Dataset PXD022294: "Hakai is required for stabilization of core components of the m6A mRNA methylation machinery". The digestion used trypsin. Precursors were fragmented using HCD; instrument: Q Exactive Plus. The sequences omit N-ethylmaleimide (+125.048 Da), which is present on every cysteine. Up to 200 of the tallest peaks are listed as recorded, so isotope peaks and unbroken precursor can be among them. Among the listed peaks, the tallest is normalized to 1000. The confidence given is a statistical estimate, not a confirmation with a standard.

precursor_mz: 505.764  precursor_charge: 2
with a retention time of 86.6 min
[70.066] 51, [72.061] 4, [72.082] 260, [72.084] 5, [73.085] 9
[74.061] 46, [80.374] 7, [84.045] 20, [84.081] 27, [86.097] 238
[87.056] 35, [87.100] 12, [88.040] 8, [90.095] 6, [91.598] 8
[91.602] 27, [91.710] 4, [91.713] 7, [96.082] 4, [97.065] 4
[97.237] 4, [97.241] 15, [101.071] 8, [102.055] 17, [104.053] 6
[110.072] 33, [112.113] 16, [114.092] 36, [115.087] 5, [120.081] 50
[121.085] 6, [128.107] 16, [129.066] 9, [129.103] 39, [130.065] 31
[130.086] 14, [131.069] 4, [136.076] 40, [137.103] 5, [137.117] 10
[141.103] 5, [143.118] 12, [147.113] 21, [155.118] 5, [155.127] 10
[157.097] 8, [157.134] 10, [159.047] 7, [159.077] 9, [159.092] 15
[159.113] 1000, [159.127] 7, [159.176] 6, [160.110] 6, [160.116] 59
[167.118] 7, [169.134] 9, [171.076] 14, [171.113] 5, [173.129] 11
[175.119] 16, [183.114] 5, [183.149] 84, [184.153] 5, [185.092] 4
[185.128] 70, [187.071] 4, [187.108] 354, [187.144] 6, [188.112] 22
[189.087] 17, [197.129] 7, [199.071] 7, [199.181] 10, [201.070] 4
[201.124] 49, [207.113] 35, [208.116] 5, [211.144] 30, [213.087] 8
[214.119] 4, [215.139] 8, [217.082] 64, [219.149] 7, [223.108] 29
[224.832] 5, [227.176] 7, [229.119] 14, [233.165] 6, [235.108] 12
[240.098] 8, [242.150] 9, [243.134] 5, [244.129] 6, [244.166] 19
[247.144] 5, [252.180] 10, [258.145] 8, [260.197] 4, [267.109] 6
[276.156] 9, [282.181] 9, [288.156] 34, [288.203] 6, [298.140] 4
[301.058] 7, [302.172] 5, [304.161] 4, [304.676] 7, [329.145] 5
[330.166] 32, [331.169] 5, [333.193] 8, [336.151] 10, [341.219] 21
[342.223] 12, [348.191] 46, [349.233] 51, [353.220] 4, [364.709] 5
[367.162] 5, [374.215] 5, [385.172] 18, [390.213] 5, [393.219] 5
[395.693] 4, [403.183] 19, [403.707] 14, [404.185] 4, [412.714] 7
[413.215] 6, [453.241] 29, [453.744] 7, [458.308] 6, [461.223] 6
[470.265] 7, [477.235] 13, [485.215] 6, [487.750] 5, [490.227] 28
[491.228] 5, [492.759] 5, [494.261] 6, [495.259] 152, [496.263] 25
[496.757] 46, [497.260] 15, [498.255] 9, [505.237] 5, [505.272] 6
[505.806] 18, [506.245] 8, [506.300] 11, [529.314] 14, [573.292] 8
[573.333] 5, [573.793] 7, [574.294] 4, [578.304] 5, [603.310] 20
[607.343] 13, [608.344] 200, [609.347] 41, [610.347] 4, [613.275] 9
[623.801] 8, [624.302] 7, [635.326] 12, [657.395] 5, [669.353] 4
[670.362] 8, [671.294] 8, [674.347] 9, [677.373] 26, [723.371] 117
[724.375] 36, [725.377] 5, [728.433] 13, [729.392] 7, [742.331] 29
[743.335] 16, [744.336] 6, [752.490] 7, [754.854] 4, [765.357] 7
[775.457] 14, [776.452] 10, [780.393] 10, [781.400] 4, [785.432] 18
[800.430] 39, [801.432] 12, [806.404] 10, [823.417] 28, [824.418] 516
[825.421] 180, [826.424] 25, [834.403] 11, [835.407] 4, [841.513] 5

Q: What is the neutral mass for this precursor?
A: 1009.513 Da, where the mass equals 2 times (m/z − 1.00728).

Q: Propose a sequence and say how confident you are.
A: SVTDIFYR[Label:13C(6)15N(4)]
Confidence: near certain, 99%

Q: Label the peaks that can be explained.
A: 72.08 -> immonium V | 73.09 -> immonium V isotope | 74.06 -> immonium T | 86.10 -> immonium L/I | 87.10 -> immonium L/I isotope | 88.04 -> immonium D | 120.08 -> immonium F | 121.09 -> immonium F isotope | 136.08 -> immonium Y | 159.11 -> a2 | 167.12 -> y1-H2O | 173.13 -> internal-VT-CO | 183.11 -> internal-VT-H2O | 185.13 -> y1 | 187.11 -> b2 | 188.11 -> b2 isotope | 189.09 -> internal-TD-CO | 199.07 -> internal-TD-H2O | 201.12 -> internal-VT | 217.08 -> internal-TD | 229.12 -> internal-DI | 288.16 -> b3 | 304.68 -> y4++ | 330.17 -> internal-TDI | 331.17 -> internal-TDI isotope | 348.19 -> y2 | 385.17 -> b4-H2O | 403.18 -> b4 | 403.71 -> y6-H2O++ | 404.19 -> b4 isotope | 412.71 -> y6++ | 413.22 -> y6++ isotope | 453.24 -> y7-H2O++ | 453.74 -> y7-H2O++ isotope | 477.24 -> internal-TDIF | 495.26 -> y3 | 496.26 -> y3 isotope | 496.76 -> precursor-H2O++ | 497.26 -> precursor-H2O++ isotope | 498.26 -> b5-H2O | 608.34 -> y4 | 609.35 -> y4 isotope | 610.35 -> y4 2nd isotope | 723.37 -> y5 | 724.38 -> y5 isotope | 725.38 -> y5 2nd isotope | 806.40 -> y6-H2O | 824.42 -> y6 | 825.42 -> y6 isotope | 826.42 -> y6 2nd isotope

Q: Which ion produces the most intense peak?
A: The peak at m/z 159.113 is assigned to a2, which represents the first 2 residues (SV), charge 1+, minus CO.